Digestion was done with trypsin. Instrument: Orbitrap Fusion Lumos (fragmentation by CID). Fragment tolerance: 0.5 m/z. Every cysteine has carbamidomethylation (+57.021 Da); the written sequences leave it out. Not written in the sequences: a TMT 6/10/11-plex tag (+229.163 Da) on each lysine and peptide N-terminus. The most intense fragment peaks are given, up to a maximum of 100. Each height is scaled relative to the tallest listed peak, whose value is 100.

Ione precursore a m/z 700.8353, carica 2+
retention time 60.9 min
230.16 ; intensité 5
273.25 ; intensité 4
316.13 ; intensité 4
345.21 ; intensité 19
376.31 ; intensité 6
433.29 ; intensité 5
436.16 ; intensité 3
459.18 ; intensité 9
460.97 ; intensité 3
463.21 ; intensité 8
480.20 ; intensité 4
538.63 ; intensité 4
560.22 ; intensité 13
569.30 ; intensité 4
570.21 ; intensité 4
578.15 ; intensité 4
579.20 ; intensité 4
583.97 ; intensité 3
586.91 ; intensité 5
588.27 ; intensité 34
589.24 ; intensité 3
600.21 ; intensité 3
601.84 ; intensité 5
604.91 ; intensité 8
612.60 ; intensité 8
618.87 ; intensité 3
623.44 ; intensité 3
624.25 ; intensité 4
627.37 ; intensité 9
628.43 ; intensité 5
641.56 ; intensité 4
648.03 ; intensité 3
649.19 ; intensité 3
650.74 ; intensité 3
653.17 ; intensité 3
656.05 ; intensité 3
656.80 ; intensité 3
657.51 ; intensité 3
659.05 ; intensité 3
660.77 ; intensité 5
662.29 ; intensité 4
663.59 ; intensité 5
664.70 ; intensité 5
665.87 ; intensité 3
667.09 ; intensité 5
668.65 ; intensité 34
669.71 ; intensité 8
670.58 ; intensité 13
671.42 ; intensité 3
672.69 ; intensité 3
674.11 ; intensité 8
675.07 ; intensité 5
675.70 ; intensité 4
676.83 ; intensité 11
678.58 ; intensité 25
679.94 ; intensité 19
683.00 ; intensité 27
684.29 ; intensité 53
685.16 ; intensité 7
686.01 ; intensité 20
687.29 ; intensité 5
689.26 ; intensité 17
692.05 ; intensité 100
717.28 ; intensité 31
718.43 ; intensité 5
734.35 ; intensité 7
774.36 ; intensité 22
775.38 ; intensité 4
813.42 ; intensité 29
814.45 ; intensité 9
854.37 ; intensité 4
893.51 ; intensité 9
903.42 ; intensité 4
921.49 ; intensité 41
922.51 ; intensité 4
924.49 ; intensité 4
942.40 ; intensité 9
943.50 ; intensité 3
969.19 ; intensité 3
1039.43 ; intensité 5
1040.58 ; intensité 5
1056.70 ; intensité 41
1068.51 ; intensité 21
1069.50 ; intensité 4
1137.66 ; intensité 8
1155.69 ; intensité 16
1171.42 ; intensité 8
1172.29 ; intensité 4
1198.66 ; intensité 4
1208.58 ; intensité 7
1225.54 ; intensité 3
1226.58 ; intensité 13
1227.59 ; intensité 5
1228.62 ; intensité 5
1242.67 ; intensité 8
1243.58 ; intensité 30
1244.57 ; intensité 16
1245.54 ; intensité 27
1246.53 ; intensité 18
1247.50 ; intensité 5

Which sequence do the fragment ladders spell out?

Neutral mass 1399.656 Da (precursor m/z 700.8353, 2+).

y fragments, read from the C-terminus, starting with one water and one proton (19.018):
y? 480.20: +461.18 = an unresolved gap
y? 627.37: +147.17 = F
y? 684.29: +56.92 = G
y? 813.42: +129.13 = E
y? 942.40: +128.98 = E
y? 1056.70: +114.30 = N
Gap between the last y ion and the whole peptide (MH+): 343.96 = D with the terminal +229.16

b ions read from the N-terminal end; the starting point is a proton (1.007):
b1 345.21: +344.20 = D with the terminal +229.16
b2 459.18: +113.97 = N
b3 588.27: +129.09 = E
b4 717.28: +129.01 = E
b5 774.36: +57.08 = G
b6 921.49: +147.13 = F
b7 1068.51: +147.02 = F
b9 1226.58: +158.07 = a gap that fits A + S, or G + T (order open)
From the end of the b ladder to the whole peptide (MH+, less water): 156.07 = R

Sequence with mass gaps: DNEEGFF[158.07]R.

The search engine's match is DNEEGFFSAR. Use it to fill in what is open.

The gap of 158.07 is SA, calculated 158.069.
Whole peptide: calculated 1399.657 Da, measured 1399.656.

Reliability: confident
Peak annotations: {"y4": 480.20, "y5": 627.37, "y6": 684.29, "y7": 813.42, "y8": 942.40, "y9": 1056.70, "b1": 345.21, "b2": 459.18, "b3": 588.27, "b4": 717.28, "b5": 774.36, "b6": 921.49, "b7": 1068.51, "b9": 1226.58, "y8-H2O": 924.49, "y9-NH3": 1039.43, "b3-H2O": 570.21, "b6-H2O": 903.42, "b9-H2O": 1208.58, "a3": 560.22, "a4": 689.26, "precursor-H2O++": 692.05, "b3 13C": 589.24, "y6 13C": 685.16, "b4 13C": 718.43, "b5 13C": 775.38, "y7 13C": 814.45, "b6 13C": 922.51, "y8 13C": 943.50, "b7 13C": 1069.50, "b9 13C": 1227.59}